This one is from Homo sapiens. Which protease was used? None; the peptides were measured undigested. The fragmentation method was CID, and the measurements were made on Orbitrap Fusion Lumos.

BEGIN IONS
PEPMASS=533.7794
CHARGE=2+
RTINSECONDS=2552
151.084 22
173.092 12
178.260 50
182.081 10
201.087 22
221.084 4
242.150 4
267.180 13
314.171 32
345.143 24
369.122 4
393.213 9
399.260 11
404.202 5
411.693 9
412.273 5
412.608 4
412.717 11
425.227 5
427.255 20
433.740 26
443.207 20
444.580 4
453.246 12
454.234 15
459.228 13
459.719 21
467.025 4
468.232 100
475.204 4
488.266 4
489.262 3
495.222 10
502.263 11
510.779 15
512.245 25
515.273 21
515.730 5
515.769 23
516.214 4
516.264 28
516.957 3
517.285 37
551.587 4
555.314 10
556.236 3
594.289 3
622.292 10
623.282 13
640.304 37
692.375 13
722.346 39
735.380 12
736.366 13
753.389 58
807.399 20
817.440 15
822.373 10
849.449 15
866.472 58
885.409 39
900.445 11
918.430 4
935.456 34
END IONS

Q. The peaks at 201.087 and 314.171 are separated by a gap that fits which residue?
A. Between the peaks lies a gap of 113.084, matching leucine or isoleucine (L/I), for which the residue mass is 113.084.

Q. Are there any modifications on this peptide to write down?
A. No, there is none to report.

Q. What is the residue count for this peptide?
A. 9 residues in total.

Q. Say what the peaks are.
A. y(4) 512.245, y(5) +Q 640.304, y(6) +I 753.389, y(7) +I 866.472, y(7)++ 433.740, b(2) +AE 201.087, b(3) +I 314.171, b(4) +I 427.255, b(5) +Q 555.314, b(6) +H 692.375, b(7) +D 807.399, b(7)++ 404.202, b(8) +Q 935.456, b(8)++ 468.232, y(2)-H2O 242.150, y(4)-NH3 495.222, y(5)-H2O 622.292, y(5)-NH3 623.282, y(6)-H2O 735.380, y(6)-NH3 736.366, y(7)-NH3 849.449, y(7)-NH3++ 425.227, b(8)-NH3 918.430, b(8)-H2O++ 459.228, b(8)-NH3++ 459.719, a(2) 173.092, a(4) 399.260

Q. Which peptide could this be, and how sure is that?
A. AEIIQHDQL
Certainty: 0.98

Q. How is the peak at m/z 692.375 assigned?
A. At m/z 692.375: b(6), corresponding to the first 6 residues (AEIIQH), charge 1+.

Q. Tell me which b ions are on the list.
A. b2, b3, b4, b5, b6, b7 and b8.